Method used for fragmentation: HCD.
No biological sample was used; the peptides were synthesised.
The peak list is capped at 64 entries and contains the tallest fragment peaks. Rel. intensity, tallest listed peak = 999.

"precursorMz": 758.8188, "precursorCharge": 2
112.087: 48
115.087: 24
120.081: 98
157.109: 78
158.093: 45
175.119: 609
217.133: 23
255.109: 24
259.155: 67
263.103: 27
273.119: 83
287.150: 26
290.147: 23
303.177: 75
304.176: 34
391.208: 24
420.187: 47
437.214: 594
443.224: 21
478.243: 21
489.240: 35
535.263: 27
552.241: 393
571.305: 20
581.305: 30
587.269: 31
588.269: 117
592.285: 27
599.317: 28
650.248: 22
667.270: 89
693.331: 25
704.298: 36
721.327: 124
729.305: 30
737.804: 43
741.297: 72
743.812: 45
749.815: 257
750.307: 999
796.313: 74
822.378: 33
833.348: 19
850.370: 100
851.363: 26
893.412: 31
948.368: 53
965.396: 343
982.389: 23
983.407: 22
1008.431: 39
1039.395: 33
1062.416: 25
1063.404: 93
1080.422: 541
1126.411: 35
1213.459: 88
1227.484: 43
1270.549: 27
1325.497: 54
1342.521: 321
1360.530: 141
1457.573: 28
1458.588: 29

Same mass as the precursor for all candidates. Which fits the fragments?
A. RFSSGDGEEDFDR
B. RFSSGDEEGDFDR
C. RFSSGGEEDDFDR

Answer: C
Looking at matched b and y ions, we get 17 for A, 17 for B and 20 for C.

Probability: 0.99
Fragment matches: 112.087 is imm(R-NH3) | 120.081 is imm(F) | 157.109 is y1-H2O | 158.093 is y1-NH3 | 175.119 is y1 | 263.103 is internal DF | 273.119 is y2-NH3 | 287.150 is b2-NH3 | 290.147 is y2 | 304.176 is b2 | 391.208 is b3 | 420.187 is y3-NH3 | 437.214 is y3 | 478.243 is b4 | 535.263 is b5 | 552.241 is y4 | 592.285 is b6 | 650.248 is y5-NH3 | 667.270 is y5 | 693.331 is a7 | 704.298 is b7-NH3 | 721.327 is b7 | 749.815 is p-H2O++ | 750.307 is p-NH3++ | 796.313 is y6 | 822.378 is a8 | 833.348 is b8-NH3 | 850.370 is b8 | 948.368 is b9-NH3 | 965.396 is b9 | 1039.395 is y9 | 1062.416 is b10-H2O | 1063.404 is b10-NH3 | 1080.422 is b10 | 1213.459 is y11 | 1227.484 is b11 | 1325.497 is b12-NH3 | 1342.521 is b12 | 1360.530 is y12